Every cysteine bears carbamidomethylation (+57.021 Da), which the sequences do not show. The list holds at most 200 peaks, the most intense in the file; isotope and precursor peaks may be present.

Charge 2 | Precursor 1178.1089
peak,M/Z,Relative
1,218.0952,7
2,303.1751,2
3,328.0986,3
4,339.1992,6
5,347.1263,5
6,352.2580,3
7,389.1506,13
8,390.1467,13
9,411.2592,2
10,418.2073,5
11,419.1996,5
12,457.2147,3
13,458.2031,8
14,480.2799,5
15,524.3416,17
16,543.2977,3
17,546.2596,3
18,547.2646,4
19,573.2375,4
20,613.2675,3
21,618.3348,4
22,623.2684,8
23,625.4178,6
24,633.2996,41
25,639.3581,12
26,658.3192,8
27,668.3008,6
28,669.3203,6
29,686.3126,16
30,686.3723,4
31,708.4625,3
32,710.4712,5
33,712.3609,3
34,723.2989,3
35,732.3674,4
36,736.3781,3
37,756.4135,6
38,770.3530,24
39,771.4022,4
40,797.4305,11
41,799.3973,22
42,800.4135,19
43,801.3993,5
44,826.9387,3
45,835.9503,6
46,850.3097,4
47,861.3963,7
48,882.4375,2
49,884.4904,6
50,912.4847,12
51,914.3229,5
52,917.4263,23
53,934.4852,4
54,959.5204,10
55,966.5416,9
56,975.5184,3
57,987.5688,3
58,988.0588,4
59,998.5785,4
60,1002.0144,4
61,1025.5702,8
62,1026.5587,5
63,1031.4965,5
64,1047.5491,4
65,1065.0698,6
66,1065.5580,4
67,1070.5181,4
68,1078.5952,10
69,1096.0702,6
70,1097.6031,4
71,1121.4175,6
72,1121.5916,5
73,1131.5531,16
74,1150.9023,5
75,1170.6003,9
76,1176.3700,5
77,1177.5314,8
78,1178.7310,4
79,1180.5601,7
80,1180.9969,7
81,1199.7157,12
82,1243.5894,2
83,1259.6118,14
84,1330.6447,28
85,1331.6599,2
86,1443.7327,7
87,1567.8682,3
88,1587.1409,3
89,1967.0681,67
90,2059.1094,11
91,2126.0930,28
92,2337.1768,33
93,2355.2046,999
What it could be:
1. DICPSILLLAQTLFHSQDQR - 0.99
Mods: only the fixed ones; Chemical formula: C103H167N29O32S; Protein's organism: Mus musculus
What each peak is: 2355.2046 [parent] | 1967.0681 [y17] | 633.2996 [y5] | 1330.6447 [y11] | 770.3530 [y6] | 917.4263 [y7] | 799.3973 [b7] | 1131.5531 [y9] | 686.3126 [b6] | 1259.6118 [y10] | 389.1506 [b3] | 912.4847 [b8] | 1078.5952 [b10-H2O] | 1025.5702 [b9] | 658.3192 [a6] | 1443.7327 [y12] | 884.4904 [a8] | 668.3008 [b6-H2O] | 418.2073 [y3] | 573.2375 [b5] | 771.4022 [a7] | 826.9387 [y14-NH3 2+] | 975.5184 [y17-NH3 2+] | 546.2596 [y4] | 1567.8682 [b14-H2O] | 303.1751 [y2]

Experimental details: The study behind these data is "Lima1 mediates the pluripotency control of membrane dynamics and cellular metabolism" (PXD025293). Sample: Mus musculus. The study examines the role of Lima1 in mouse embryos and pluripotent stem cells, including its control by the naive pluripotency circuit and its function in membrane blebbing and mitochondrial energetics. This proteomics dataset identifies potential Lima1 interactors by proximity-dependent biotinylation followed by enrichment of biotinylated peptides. Enzyme used for proteolysis: trypsin. Acquired on timsTOF Pro. Fragment m/z values are singly charged equivalents where a charge could be assigned, and as recorded otherwise.